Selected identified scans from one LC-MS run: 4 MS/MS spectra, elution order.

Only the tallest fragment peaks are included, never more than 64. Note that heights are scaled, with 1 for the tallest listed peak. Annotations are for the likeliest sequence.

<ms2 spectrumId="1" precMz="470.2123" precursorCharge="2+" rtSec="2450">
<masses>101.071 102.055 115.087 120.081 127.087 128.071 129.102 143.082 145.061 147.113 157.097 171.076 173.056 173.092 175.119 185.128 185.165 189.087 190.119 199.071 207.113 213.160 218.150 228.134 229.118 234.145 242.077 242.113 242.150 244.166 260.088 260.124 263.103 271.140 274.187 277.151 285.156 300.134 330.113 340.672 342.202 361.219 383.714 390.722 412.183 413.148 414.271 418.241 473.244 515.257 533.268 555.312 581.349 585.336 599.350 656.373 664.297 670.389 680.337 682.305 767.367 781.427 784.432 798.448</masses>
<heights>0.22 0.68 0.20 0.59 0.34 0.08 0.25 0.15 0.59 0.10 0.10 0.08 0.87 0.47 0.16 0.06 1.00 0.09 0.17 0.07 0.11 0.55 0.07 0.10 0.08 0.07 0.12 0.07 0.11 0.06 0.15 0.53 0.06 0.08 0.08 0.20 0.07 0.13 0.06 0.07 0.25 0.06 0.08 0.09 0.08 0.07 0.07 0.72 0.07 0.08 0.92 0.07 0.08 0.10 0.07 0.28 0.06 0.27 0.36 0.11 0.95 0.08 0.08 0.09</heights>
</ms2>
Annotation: immonium E at 102.06, immonium F at 120.08, a1 at 145.06, b1 at 173.06, y1 at 175.12, b2-18 at 242.08, b2 at 260.09, internal FD at 263.10, y2 at 274.19, y6^2 at 340.67, y3 at 361.22, y4 at 418.24, y5-18 at 515.26, y5 at 533.27, y6 at 680.34, y7 at 767.37
Matches:
1. [Carbamyl]-ESFDGSVR (confidence 99%)
Mass error: +0.7 ppm
Intensity explained: 46%
Bonds covered: 7 of 7
Organism: Homo sapiens
Neutral mass: 938.410 Da

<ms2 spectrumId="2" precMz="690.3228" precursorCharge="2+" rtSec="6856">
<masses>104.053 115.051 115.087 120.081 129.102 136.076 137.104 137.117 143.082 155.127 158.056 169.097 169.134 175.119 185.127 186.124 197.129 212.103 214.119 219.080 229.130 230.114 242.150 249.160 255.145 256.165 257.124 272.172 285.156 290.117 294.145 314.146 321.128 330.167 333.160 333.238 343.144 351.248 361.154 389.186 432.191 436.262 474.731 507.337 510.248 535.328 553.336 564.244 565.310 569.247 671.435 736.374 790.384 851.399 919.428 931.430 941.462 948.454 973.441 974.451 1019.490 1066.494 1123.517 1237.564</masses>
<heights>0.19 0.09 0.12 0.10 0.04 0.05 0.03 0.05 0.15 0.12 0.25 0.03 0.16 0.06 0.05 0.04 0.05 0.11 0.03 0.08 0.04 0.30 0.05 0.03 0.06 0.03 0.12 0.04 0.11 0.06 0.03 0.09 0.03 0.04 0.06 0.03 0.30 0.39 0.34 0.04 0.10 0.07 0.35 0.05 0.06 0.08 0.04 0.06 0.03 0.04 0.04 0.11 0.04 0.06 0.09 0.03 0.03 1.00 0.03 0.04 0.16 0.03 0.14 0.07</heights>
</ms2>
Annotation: immonium M at 104.05, internal GG at 115.05, a1 at 115.09, immonium Y at 136.08, b1 at 143.08, internal AP at 169.10, y1 at 175.12, b2-18 at 212.10, internal SM at 219.08, b2 at 230.11, internal SMA at 290.12, a3 at 333.16, b3-18 at 343.14, b3 at 361.15, b4 at 432.19, y9^2 at 474.73, y10^2 at 510.25, y5 at 565.31, y7 at 736.37, y8 at 851.40, y9-17 at 931.43, y9 at 948.45, y10 at 1019.49, y12 at 1237.56
Matches:
1. [Carbamyl]-VSMAPDGNGGLYR (confidence 99%)
Mass error: +0.8 ppm
Intensity explained: 58%
Bonds covered: 8 of 12
Organism: Homo sapiens
Neutral mass: 1378.631 Da

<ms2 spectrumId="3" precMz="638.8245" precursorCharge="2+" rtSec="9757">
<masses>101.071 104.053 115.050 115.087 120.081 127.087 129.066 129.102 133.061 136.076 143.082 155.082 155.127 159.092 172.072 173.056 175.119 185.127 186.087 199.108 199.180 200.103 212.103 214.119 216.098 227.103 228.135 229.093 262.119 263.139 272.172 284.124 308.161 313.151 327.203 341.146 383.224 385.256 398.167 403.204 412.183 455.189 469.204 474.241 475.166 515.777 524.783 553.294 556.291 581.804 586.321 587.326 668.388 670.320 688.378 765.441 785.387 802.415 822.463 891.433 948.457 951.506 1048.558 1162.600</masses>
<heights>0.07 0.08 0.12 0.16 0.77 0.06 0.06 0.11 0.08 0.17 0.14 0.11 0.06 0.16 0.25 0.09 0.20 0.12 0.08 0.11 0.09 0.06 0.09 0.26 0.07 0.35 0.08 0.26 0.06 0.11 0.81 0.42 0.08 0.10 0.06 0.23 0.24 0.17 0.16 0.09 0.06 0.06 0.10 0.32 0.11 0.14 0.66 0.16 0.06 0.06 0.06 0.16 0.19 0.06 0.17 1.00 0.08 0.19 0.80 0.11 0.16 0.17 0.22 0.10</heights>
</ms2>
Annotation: b1 at 115.05, internal GP-28 at 127.09, internal GP at 155.08, immonium W at 159.09, b2 at 172.07, y1 at 175.12, internal PE-28 at 199.11, internal GGP at 212.10, internal PE at 227.10, b3 at 229.09, y2 at 272.17, internal GPE at 284.12, internal GGPE at 341.15, y6^2 at 383.22, y3 at 385.26, b5 at 455.19, y9-18^2 at 515.78, y9^2 at 524.78, y10^2 at 553.29, y11^2 at 581.80, y5 at 668.39, y6 at 765.44, y7 at 822.46, y8 at 951.51, y9 at 1048.56, y11 at 1162.60
Matches:
1. [Carbamyl]-AGGPEGPPWLPR (confidence 99%)
Mass error: -1.2 ppm
Intensity explained: 60%
Bonds covered: 10 of 11
Organism: Homo sapiens
Neutral mass: 1275.634 Da

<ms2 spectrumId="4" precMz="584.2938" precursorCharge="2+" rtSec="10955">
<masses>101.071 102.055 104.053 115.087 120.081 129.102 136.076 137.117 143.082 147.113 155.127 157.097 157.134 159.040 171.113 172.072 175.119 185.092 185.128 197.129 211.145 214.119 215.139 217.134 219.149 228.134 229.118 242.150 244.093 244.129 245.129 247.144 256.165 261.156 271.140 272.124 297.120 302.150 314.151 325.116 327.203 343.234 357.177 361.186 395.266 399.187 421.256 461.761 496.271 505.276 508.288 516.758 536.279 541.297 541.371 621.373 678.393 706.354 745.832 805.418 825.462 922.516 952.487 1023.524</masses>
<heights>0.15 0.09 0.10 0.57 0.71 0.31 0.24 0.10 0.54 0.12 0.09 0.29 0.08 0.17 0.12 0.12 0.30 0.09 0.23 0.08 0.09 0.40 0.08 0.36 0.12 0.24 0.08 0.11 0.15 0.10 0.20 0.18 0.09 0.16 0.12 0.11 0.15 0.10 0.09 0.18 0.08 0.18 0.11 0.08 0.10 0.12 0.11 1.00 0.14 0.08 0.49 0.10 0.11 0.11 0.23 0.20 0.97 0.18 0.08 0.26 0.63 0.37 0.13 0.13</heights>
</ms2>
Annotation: immonium F at 120.08, b1 at 159.04, y1 at 175.12, internal PFG at 302.15, b3-18 at 325.12, y3 at 421.26, y8^2 at 461.76, y9-18^2 at 496.27, y9^2 at 505.28, y4 at 508.29, y5 at 621.37, y6 at 678.39, y7 at 825.46, y8 at 922.52
Matches:
1. [Carbamyl]-DSPFGLSFVR (confidence 99%)
Mass error: +0.9 ppm
Intensity explained: 40%
Bonds covered: 8 of 9
Organism: Homo sapiens
Neutral mass: 1166.573 Da

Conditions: Material from Homo sapiens was analysed. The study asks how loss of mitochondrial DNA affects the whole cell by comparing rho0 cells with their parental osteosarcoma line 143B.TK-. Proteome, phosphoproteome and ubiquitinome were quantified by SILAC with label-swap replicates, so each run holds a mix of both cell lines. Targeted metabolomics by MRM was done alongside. Sample conditions: material: cells; strain: 143B.TK- and its rho0 derivative (mixed); method: SILAC labelling, Q Exactive; silac mix: rho0 cells versus parental 143B.TK- cells. Proteins were cut into peptides with trypsin. Fragmented by HCD.